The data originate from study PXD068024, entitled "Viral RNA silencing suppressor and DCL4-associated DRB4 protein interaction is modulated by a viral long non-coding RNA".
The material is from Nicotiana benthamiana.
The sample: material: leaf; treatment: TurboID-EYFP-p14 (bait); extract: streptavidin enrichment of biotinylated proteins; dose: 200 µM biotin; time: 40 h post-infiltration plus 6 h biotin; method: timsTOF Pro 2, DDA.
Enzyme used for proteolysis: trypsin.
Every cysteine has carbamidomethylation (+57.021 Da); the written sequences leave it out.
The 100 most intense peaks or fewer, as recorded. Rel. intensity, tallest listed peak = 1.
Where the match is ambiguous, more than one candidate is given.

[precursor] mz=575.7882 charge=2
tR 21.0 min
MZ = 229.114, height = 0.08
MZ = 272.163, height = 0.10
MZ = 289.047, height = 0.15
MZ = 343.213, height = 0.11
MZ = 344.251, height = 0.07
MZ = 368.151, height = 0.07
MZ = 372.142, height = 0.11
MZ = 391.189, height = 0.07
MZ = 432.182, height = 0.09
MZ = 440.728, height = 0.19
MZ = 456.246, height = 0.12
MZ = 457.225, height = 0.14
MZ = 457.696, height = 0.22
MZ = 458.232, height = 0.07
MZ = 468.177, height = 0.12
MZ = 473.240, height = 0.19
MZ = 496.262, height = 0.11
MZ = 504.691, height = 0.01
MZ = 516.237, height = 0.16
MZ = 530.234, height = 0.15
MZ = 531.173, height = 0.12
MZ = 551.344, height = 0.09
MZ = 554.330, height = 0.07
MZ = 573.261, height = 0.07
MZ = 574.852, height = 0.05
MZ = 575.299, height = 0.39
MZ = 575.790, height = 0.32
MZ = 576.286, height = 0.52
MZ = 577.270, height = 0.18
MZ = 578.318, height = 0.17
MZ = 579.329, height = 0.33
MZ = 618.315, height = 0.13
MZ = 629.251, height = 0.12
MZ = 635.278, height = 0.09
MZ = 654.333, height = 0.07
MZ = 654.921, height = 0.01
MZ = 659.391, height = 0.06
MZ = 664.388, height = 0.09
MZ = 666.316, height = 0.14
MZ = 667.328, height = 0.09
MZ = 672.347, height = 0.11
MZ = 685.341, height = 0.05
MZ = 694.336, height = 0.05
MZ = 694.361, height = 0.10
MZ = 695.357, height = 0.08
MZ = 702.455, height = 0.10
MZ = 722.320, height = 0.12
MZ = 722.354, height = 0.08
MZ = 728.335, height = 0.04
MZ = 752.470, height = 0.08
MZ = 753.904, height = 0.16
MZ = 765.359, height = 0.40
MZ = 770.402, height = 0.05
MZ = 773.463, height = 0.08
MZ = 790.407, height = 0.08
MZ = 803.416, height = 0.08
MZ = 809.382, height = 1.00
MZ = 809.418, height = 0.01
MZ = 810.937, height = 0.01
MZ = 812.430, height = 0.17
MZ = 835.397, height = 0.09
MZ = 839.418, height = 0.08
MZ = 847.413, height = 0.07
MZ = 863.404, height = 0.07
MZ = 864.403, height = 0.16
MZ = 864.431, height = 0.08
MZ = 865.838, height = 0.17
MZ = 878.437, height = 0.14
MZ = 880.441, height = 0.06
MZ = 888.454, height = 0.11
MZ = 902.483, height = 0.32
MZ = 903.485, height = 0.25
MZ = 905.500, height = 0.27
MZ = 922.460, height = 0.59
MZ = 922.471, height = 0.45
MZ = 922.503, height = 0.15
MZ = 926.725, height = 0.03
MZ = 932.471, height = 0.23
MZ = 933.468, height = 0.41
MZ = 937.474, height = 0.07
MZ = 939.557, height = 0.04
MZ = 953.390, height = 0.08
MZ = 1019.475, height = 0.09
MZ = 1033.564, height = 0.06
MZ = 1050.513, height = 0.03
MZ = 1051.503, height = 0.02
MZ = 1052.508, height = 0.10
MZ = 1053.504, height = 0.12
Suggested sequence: VEIDDLYQR
Confidence: almost certain, 99%
Mods: none; Calculated mass: 1149.5666 Da; Error: -4.1 ppm; Cleavages seen: 6 of 8; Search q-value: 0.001; Measured neutral mass: 1149.562 Da; Residues whose order the peaks leave open: Y7-R9
Fragment assignments:
- 579.329: y4
- 694.361: y5
- 809.382: y6
- 922.460: y7
- 1051.503: y8
- 229.114: b2
- 457.225: b4
- 685.341: b6
- 667.328: b6-H2O
- 575.790: parent++
- 458.232: b4 isotope